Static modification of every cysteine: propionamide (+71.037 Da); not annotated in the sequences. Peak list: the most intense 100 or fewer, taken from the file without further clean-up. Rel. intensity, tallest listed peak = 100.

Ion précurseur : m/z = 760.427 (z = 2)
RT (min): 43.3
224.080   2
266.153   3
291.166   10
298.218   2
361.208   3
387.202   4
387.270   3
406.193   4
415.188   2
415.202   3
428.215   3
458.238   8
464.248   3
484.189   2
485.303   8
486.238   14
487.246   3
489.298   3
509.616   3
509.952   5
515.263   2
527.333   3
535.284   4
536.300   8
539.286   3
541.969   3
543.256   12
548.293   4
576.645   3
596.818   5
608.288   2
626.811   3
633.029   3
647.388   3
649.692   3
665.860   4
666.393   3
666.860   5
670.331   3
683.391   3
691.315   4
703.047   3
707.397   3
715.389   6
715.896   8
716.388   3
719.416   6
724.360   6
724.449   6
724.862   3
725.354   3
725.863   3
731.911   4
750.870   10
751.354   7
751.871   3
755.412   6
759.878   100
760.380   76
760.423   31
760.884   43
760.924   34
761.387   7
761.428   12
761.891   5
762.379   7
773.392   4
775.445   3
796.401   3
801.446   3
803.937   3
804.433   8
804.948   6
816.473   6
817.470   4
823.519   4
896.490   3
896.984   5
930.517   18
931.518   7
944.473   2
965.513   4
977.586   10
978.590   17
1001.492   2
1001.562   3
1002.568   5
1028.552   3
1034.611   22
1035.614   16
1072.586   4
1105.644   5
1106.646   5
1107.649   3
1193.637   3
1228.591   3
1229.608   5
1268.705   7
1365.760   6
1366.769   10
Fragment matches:
a_4 387.202
y_3 387.270
b_4 415.202
a_5 458.238
b_5 486.238
b_5 M+1 487.246
y_9++ 489.298
a_6 515.263
b_6 543.256
y_13++ 683.391
y_6 724.449
y_14++ 731.911
precursor++ 760.423
precursor++ M+1 760.924
precursor++ M+2 761.428
b_9 796.401
y_7 823.519
y_9 977.586
y_10 1034.611
y_10 M+1 1035.614
y_11 1105.644
y_11 M+1 1106.646
y_11 M+2 1107.649
y_12 1268.705
y_13 1365.760
y_13 M+1 1366.769
Potential peptides:
1. GPPYAGPGVTHVIVR (99%)
Calculated monoisotopic mass: 1518.8307 Da; Cleavages seen: 9 of 14; Species: Homo sapiens; Measured neutral mass: 1518.839 Da; Termini: one end was not made by the enzyme; Order not fixed by the main ion series: P7-G8, T10-V12, I13-R15

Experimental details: Sample origin: Homo sapiens. Conditions of this sample: material: cerebral cortex; clinical group: chronic traumatic encephalopathy; extract: sarkosyl-insoluble fraction. Proteolysis was carried out with trypsin. The peptides were measured on timsTOF Pro.